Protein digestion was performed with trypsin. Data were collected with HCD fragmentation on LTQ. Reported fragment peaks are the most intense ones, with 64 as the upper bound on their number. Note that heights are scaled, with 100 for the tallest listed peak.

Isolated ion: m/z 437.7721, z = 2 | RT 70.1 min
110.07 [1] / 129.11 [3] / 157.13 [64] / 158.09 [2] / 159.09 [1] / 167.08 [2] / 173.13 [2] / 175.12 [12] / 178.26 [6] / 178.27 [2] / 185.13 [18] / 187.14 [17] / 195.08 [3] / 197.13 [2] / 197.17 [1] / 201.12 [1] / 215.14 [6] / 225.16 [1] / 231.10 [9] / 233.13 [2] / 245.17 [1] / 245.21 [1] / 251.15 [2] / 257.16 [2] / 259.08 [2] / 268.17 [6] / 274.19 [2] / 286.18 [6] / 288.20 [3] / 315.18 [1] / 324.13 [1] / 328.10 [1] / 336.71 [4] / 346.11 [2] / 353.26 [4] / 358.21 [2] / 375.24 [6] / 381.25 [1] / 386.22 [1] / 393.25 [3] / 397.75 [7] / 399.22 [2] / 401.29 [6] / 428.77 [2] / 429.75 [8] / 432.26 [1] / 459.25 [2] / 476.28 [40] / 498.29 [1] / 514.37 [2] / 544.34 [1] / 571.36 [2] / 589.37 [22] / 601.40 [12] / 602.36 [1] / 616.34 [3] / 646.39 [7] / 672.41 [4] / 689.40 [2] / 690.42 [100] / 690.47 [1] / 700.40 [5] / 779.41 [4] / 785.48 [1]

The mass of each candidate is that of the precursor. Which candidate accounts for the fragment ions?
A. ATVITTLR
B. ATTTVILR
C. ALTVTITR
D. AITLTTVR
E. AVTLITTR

Option D. b and y ions matched to peaks: 2 for A, 4 for B, 5 for C, 8 for D and 1 for E.

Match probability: 99%
Fragment assignments:
175.12,y1
274.19,y2
375.24,y3
476.28,y4
589.37,y5
690.42,y6
185.13,b2
286.18,b3
158.09,y1-NH3
257.16,y2-NH3
358.21,y3-NH3
459.25,y4-NH3
571.36,y5-H2O
672.41,y6-H2O
336.71,y6-H2O(2+)
785.48,y7-H2O
393.25,y7-H2O(2+)
268.17,b3-H2O
381.25,b4-H2O
157.13,a2
428.77,prec-H2O(2+)
173.13,TV-CO internal
187.14,IT-CO internal
197.13,IT-H2O internal
201.12,TV internal
215.14,IT internal